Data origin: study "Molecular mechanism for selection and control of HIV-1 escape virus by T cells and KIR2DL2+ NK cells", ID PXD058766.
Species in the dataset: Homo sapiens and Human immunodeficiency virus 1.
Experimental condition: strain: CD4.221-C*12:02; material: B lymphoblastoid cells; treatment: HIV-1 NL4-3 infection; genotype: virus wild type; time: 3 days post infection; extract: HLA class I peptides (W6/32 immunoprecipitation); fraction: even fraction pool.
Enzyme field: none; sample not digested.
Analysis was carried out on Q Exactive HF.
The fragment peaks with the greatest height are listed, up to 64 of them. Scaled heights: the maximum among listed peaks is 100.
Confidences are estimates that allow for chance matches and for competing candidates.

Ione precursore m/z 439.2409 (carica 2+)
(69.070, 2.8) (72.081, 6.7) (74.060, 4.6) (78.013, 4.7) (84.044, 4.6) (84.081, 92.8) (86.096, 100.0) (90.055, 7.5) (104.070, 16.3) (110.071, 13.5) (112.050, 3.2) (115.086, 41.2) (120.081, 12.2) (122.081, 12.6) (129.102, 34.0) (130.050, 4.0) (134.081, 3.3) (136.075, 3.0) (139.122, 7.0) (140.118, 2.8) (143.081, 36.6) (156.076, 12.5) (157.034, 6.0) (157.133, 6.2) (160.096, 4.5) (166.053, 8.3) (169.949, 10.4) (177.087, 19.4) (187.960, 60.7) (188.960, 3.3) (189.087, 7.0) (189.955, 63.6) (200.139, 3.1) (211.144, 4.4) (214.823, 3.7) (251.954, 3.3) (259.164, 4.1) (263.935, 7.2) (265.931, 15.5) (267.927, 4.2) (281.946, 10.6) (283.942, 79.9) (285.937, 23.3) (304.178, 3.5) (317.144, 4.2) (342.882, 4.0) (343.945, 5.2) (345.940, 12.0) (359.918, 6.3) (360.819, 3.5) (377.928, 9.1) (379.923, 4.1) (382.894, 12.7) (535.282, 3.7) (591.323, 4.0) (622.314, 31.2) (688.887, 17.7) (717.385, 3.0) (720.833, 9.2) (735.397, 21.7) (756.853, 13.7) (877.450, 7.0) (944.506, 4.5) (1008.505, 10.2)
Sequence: AAISRTTSA, 0.99
Mods: none; Elemental formula: C35H64N12O14; Monoisotopic mass: 876.4665 Da; Mass error: +0.9 ppm; Share of listed intensity explained: 28%; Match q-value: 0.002; Protein's organism: Homo sapiens; Observed mass: 876.467 Da; Order not shown by the fragments: R5-T7
Labelled peaks:
ion	m/z
Imm-T	74.060
Imm-L/I	86.096
y1	90.055
a2	115.086
b2	143.081
y2	177.087
y5	535.282
y6	622.314
y7-H2O	717.385
y7	735.397